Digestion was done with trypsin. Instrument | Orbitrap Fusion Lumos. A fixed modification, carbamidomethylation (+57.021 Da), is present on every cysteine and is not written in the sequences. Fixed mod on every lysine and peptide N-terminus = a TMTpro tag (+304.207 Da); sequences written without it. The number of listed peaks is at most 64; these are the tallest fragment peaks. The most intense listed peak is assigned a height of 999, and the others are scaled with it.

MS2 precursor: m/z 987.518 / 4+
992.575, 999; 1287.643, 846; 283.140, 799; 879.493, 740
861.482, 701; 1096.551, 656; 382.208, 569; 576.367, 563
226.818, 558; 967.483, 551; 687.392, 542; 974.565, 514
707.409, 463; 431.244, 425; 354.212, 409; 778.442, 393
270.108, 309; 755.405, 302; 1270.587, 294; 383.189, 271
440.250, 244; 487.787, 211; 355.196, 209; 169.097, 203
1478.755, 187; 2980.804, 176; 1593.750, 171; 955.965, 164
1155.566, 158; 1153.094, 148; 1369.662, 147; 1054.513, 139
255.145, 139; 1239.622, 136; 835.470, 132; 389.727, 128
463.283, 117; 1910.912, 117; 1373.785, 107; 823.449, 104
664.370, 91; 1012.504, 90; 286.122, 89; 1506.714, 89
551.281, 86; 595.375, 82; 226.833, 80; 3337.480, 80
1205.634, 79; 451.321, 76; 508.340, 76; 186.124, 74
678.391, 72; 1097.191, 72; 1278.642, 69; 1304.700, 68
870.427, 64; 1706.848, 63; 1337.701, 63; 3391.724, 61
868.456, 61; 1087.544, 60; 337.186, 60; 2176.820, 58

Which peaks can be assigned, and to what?
m/z 451.32: y1
m/z 508.34: y2
m/z 595.38: y3
m/z 755.41: y4
m/z 870.43: y5
m/z 967.48: y6
m/z 1054.51: y7
m/z 1155.57: y8
m/z 1270.59: y9
m/z 1369.66: y10
m/z 1506.71: y11
m/z 1593.75: y12
m/z 1706.85: y13
m/z 1910.91: y15
m/z 955.97: y15 2+
m/z 1012.50: y16 2+
m/z 1096.55: y18 2+
m/z 1153.09: y19 2+
m/z 1287.64: y22 2+
m/z 463.28: b2
m/z 576.37: b3
m/z 707.41: b4
m/z 778.44: b5
m/z 879.49: b6
m/z 992.58: b7
m/z 1373.79: b11
m/z 1087.54: y18-H2O 2+
m/z 1278.64: y22-H2O 2+
m/z 861.48: b6-H2O
m/z 974.57: b7-H2O
m/z 169.10: int(PA)
m/z 270.11: int(PGD)
m/z 283.14: int(PAN)
m/z 382.21: int(PANV)
m/z 551.28: int(PGDIPA)

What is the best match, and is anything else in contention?
1) GTLMATLPANVPGDIPAIGFISHVDTSPDCSGK [99%]

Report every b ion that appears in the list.
b2, b3, b4, b5, b6, b7 and b11.

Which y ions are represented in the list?
y1, y2, y3, y4, y5, y6, y7, y8, y9, y10, y11, y12, y13, y15, y16, y18, y19 and y22.